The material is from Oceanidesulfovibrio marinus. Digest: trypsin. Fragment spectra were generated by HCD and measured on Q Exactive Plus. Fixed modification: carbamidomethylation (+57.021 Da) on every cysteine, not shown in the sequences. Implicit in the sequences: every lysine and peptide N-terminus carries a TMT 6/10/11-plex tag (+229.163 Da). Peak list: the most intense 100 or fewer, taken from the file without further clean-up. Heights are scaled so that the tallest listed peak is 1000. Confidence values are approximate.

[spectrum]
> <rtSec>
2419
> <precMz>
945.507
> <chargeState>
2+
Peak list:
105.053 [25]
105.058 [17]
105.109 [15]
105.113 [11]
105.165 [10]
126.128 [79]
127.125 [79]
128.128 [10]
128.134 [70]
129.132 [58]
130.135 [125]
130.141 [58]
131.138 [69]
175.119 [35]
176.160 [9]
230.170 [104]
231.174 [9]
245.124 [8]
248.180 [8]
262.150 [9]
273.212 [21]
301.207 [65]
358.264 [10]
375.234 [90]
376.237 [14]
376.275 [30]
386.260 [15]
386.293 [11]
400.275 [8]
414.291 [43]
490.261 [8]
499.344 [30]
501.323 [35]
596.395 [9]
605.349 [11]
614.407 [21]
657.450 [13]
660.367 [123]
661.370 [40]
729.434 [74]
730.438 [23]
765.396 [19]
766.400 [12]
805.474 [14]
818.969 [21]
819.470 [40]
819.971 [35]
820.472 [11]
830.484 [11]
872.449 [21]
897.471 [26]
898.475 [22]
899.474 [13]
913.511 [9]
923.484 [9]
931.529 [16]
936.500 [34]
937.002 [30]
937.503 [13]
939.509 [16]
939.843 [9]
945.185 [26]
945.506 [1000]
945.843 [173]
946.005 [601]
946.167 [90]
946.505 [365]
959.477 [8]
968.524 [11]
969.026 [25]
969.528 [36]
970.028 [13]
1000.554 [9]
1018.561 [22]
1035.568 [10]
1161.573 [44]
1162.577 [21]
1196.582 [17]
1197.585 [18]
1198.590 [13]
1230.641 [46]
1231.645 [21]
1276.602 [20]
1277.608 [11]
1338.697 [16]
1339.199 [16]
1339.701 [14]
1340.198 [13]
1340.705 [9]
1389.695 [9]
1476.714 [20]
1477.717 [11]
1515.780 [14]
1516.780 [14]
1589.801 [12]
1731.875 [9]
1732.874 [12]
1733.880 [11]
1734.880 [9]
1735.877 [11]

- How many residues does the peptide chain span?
  It contains 16 residues.

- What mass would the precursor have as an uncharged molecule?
  Subtract 1.00728 from the m/z and multiply the result by 2: 1888.999 Da.

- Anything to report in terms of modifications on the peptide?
  No, nothing to report.

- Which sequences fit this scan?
  ALSIDTTSPDGIDLSR
Confidence: high

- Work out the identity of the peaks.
  126.128 -> tag reporter; 127.125 -> tag reporter; 128.128 -> tag reporter; 128.134 -> tag reporter; 129.132 -> tag reporter; 130.135 -> tag reporter; 130.141 -> tag reporter; 131.138 -> tag reporter; 175.119 -> y1; 230.170 -> cleaved tag; 231.174 -> cleaved tag isotope; 245.124 -> y2-NH3; 262.150 -> y2; 273.212 -> a1; 301.207 -> b1; 375.234 -> y3; 376.237 -> y3 isotope; 386.293 -> a2; 414.291 -> b2; 490.261 -> y4; 501.323 -> b3; 596.395 -> b4-H2O; 614.407 -> b4; 660.367 -> y6; 661.370 -> y6 isotope; 729.434 -> b5; 730.438 -> b5 isotope; 830.484 -> b6; 872.449 -> y8; 913.511 -> b7-H2O; 931.529 -> b7; 936.500 -> precursor-H2O++; 937.002 -> precursor-H2O++ isotope; 937.503 -> precursor-H2O++ 2nd isotope; 945.506 -> precursor++; 946.005 -> precursor++ isotope; 946.505 -> precursor++ 2nd isotope; 959.477 -> y9; 1000.554 -> b8-H2O; 1018.561 -> b8; 1161.573 -> y11; 1162.577 -> y11 isotope; 1230.641 -> b10; 1231.645 -> b10 isotope; 1276.602 -> y12; 1277.608 -> y12 isotope; 1389.695 -> y13; 1476.714 -> y14; 1477.717 -> y14 isotope; 1515.780 -> b13; 1516.780 -> b13 isotope; 1589.801 -> y15